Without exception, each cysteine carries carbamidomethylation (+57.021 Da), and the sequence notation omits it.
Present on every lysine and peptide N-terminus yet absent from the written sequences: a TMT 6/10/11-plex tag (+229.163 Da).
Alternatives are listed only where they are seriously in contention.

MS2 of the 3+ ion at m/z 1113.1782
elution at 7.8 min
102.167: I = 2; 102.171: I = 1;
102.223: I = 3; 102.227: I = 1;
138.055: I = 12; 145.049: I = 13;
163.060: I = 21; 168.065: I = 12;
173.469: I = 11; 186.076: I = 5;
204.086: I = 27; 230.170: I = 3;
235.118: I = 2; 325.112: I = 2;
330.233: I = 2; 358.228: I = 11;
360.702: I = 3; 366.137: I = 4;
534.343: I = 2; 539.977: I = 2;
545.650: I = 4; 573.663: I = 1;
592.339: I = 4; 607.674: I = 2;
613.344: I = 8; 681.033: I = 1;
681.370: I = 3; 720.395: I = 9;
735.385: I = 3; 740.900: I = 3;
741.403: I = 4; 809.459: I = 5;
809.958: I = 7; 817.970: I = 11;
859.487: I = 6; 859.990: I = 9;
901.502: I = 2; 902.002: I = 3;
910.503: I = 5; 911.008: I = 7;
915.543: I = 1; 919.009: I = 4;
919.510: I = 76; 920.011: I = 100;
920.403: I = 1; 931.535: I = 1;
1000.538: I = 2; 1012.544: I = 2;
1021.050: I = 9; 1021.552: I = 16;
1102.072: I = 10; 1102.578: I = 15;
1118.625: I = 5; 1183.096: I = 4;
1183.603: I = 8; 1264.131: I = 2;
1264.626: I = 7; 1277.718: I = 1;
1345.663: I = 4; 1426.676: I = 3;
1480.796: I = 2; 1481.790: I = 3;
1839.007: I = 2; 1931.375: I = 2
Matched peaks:
* 534.34 = y3
* 915.54 = y7
* 1277.72 = y10
* 358.23 = b1
* 592.34 = b3
* 720.40 = b4
* 360.70 = b4^2+
* 330.23 = a1
* 138.06 = oxonium HexNAc fragment
* 168.07 = oxonium HexNAc-2H2O
* 186.08 = oxonium HexNAc-H2O
* 204.09 = oxonium HexNAc
* 366.14 = oxonium HexHexNAc
* 545.65 = Y0^3+
* 613.34 = Y1^3+
* 681.03 = Y2^3+
* 817.97 = Y0^2+
* 919.51 = Y1^2+
* 1021.05 = Y2^2+
* 1102.07 = Y3^2+
* 1183.10 = Y4^2+
* 1264.13 = Y5^2+
* 235.12 = internal PH
* 230.17 = tag ion
* 681.37 = Y2^3+ isotope
* 920.01 = Y1^2+ isotope
* 1021.55 = Y2^2+ isotope
* 1102.58 = Y3^2+ isotope
* 1183.60 = Y4^2+ isotope
Sequence: QPHQPLGN[Glycan:HexNAc2Hex8]GTK
Conf.: 90%
Modified residues: an N-glycan of composition HexNAc2Hex8 on N8
Calculated monoisotopic mass: 3336.5119 Da
Share of listed intensity explained: 71%
Protein match: Probable dipeptidyl-aminopeptidase B (CTHT_0021920, G0S3Y9)
Position in protein: 23-33

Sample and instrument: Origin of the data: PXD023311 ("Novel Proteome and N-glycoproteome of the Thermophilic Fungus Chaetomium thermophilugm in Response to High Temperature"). Sample origin: Thermochaetoides thermophila. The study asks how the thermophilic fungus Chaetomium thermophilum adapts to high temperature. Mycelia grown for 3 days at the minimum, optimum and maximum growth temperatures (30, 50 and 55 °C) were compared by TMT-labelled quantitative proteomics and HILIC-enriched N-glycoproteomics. Conditions of this sample: strain: CGMCC 3.17990; material: mycelium; medium: CCM medium; time: 3 days growth; temperature: 30, 50 and 55 °C mixed in one TMT set; fraction: 8. Digestion protease: trypsin. Acquisition details: instrument Q Exactive Plus, fragmentation HCD.